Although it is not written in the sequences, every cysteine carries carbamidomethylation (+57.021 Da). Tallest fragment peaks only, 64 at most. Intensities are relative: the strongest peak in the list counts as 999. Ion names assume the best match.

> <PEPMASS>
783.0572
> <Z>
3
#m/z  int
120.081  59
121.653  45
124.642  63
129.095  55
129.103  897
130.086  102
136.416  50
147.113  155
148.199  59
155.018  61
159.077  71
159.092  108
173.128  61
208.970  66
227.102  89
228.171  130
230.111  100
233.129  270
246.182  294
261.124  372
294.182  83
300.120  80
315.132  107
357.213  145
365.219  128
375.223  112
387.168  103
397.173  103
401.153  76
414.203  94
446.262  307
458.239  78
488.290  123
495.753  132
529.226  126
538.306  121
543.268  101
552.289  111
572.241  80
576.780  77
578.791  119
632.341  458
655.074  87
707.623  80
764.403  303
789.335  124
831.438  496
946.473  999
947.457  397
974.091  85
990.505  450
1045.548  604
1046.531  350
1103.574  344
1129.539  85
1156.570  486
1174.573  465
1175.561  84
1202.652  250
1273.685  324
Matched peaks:
946.473  y8
129.103  y1-H2O
1045.548  y9
831.438  y7
1156.570  b11-H2O
1174.573  b11
632.341  y5
261.124  int PY
446.262  y4
246.182  y2
233.129  int PY-CO
147.113  y1
357.213  y3-H2O
228.171  b2
529.226  int PSDTQ
488.290  b4
578.791  b11-H2O^2
375.223  y3
159.092  imm. W
315.132  int DAQ
387.168  int WAE
130.086  y1-NH3
543.268  b10-H2O^2
300.120  int PSD
159.077  int SA
Hits: {"KVPYPSDTQSAQVDAQWAEVK": "99%"}
Mods: none; Calculated mass: 2346.1492 Da; Matched intensity: 60%; Source protein: ATP synthase subunit d, mitochondrial (LOC113498054, A0A7E5W0A6); Taxon: Trichoplusia ni; Cleavage: one end was not made by the enzyme

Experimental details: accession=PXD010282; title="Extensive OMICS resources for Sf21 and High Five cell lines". The study's record names Spodoptera frugiperda and Trichoplusia ni. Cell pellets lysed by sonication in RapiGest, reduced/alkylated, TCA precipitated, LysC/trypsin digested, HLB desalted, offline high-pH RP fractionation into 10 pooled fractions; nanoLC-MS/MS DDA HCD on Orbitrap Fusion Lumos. Experimental condition: strain: High Five; material: cells; extract: tryptic peptides, high pH reversed-phase prefractionated; method: MaxQuant Andromeda peak list, HCD FTMS. Cleavage enzyme: trypsin. Multiply charged fragments may be listed at their singly charged m/z, since the data were charge-deconvoluted.